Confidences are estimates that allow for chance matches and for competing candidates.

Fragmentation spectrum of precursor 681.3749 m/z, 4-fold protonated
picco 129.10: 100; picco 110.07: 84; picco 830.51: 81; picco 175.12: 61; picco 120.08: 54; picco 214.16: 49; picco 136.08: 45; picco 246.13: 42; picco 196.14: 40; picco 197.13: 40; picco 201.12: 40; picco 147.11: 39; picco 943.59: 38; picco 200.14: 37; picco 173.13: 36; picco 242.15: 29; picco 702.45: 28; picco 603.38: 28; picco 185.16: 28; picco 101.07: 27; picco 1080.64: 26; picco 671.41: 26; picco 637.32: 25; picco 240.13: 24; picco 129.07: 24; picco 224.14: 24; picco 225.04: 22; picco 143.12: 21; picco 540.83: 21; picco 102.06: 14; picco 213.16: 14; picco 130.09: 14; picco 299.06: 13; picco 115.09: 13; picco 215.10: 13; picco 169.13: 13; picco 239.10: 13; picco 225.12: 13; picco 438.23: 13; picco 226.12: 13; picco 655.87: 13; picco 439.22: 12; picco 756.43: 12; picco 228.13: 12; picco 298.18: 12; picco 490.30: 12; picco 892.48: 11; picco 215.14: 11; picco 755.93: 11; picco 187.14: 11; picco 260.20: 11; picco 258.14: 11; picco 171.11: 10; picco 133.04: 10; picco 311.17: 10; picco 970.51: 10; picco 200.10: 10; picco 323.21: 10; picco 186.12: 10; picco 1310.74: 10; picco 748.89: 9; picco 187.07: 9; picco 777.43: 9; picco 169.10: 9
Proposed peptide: QLVDAQKENSVSITEHLQVITTLR [0.99]
Mods: none
Molecular formula: C117H200N34O40
Error: +1.6 ppm
Bonds covered: 12 of 23
Protein match: Ankycorbin (RAI14, Q9P0K7)
Taxon: Homo sapiens
Residues the ladder does not order: Q1-L2, V3-D4, A5-K7, E8-V11, S12-I13, T14-E15, T21-L23
Annotated peaks: {"imm(H)": 110.07, "y7": 830.51, "y1": 175.12, "a2": 214.16, "internal IT-H2O": 197.13, "internal SI": 201.12, "y8": 943.59, "internal QV-CO": 200.14, "internal SI-CO": 173.13, "b2": 242.15, "y6": 702.45, "y5": 603.38, "internal LV-CO": 185.16, "a1": 101.07, "y9": 1080.64, "internal KE-H2O": 240.13, "b2-H2O": 224.14, "y9 2+": 540.83, "imm(E)": 102.06, "internal LV": 213.16, "internal VD": 215.10, "b2-NH3": 225.12, "b4-H2O": 438.23, "y11 2+": 655.87, "b4-NH3": 439.22, "y20 3+": 756.43, "internal QV": 228.13, "y4": 490.30, "internal IT": 215.14, "y13 2+": 755.93, "internal IT-CO": 187.14, "internal KE": 258.14, "y17 2+": 970.51, "internal AQ": 200.10, "b3-H2O": 323.21, "y3-H2O 2+": 186.12, "y11": 1310.74, "b14-NH3 2+": 748.89, "internal DA": 187.07}

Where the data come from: Species: Homo sapiens. Recorded for this sample: strain: HUVEC (primary human umbilical vein endothelial cells); material: endothelial cells; treatment: interleukin 1-beta; extract: nuclear protein fraction; method: label-free DDA, Q Exactive. The proteins were cleaved with trypsin. Precursors were fragmented using HCD.